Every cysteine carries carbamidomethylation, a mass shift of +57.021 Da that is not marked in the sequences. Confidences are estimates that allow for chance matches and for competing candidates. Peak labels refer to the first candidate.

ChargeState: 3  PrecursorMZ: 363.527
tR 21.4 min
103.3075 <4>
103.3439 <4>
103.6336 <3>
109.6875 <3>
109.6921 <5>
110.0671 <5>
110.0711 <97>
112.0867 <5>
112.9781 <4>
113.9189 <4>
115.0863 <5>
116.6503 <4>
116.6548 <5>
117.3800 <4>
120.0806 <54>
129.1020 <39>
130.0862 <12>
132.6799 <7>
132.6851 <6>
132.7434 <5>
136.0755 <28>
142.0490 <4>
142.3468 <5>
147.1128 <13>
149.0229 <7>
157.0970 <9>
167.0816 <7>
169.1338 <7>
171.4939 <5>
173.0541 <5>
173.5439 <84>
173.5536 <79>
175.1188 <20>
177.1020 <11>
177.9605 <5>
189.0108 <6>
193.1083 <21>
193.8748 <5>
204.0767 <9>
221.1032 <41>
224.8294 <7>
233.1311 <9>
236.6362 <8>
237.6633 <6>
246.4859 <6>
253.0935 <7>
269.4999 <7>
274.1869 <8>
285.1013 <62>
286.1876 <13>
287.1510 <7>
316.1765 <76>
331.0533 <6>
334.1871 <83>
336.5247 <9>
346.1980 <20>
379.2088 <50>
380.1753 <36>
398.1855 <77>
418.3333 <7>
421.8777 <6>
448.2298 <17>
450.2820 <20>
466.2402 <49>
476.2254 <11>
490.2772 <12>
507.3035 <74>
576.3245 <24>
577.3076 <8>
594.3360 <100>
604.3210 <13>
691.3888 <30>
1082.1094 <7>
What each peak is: {"110.07": "H immonium", "112.09": "R-NH3 immonium", "120.08": "F immonium", "129.10": "y1-H2O", "130.09": "y1-NH3", "147.11": "y1", "221.10": "b2-CH4SO", "285.10": "b2", "286.19": "y2-NH3", "334.19": "b3-CH4SO", "346.20": "y6(2+)", "380.18": "b3-H2O", "398.19": "b3", "448.23": "int SGFR", "450.28": "y3", "490.28": "y4-NH3", "507.30": "y4", "576.32": "y5-H2O", "577.31": "y5-NH3", "594.34": "y5", "691.39": "y6"}
Top candidate: HM[+15.9949]LPSGFRK
Assignment confidence: 0.98
Molecular formula: C48H77N15O12S
Theoretical neutral mass: 1087.5597 Da
Cleavages seen: 6 of 8
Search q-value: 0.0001
Source protein: Large ribosomal subunit protein eL32 (Rpl32, P62911)
Observed mass: 1087.559 Da
Residues whose order the peaks leave open: H1-M2, F7-R8

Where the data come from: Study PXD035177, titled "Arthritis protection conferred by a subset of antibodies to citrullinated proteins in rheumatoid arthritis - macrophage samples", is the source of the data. The sample was prepared from Mus musculus. The sample: material: macrophage protein extract; treatment: LPS stimulation overnight; dose: 500 ng/ml LPS; extract: immunoprecipitation with biotinylated monoclonal antibody. Enzyme: trypsin. The spectra come from Orbitrap Fusion Lumos, and fragmentation was by HCD.